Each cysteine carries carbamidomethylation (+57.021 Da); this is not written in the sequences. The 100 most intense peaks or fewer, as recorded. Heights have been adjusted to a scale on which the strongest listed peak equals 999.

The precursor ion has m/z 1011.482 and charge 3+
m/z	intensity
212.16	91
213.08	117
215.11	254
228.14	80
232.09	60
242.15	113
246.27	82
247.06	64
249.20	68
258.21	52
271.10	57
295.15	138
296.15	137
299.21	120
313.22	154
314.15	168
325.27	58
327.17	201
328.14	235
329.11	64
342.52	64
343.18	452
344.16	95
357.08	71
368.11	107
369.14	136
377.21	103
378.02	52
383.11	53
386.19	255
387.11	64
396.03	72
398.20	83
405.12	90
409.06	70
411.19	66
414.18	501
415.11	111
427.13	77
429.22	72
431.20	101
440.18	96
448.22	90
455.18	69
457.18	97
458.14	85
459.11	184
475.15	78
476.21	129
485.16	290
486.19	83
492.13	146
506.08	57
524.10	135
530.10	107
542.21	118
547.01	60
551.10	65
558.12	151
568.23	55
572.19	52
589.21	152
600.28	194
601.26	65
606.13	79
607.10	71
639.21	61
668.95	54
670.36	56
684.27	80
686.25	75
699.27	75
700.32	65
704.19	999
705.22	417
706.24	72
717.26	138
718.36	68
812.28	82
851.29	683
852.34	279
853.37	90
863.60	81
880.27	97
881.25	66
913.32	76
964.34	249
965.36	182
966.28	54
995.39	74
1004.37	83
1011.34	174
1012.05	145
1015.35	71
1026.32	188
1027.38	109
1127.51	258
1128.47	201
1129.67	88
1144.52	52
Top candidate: DVQAADPDTLPNTYLQYYLFPDDMVK (0.99)
Modified residues: none
Formula: C138H202N30O45S
Protein: Maltose-6'-phosphate glucosidase (glvA, P54716)
Residues: 252-277
Protein's organism: Bacillus subtilis
Precursor neutral mass: 3031.424 Da
Peak assignments:
704.19	y6
851.29	y7
414.18	b4
343.18	b3
705.22	y6 isotope
485.16	b5
852.34	y7 isotope
1127.51	y9
215.11	b2
964.34	y8
1128.47	y9 isotope
600.28	b6
1026.32	b10
965.36	y8 isotope
589.21	y5-H2O
492.13	y4
415.11	b4 isotope
1027.38	b10 isotope
377.21	y3
457.18	a5 or b9^2+
486.19	b5 isotope
1004.37	y16^2+
812.28	b8
246.27	y2
228.14	y2-H2O
475.15	y4-NH3
913.32	b9
686.25	y6-H2O
396.03	b4-H2O
601.26	b6 isotope

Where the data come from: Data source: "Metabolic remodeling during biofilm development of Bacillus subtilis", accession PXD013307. Sample: Bacillus subtilis subsp. subtilis NCIB 3610 = ATCC 6051 = DSM 10. Time-resolved study of metabolic remodeling during pellicle biofilm development in Bacillus subtilis, combining metabolomics, transcriptomics and proteomics. Biofilm cells were sampled at time points from 8 to 32 hours of growth; these runs are proteomic analyses of late biofilm time points. Sample details: strain: NCIB 3610; material: pellicle biofilm cells; time: 32 h. Proteins were subjected to digestion with trypsin. The method of fragmentation was HCD. Fragment m/z values are accurate only to about 0.5.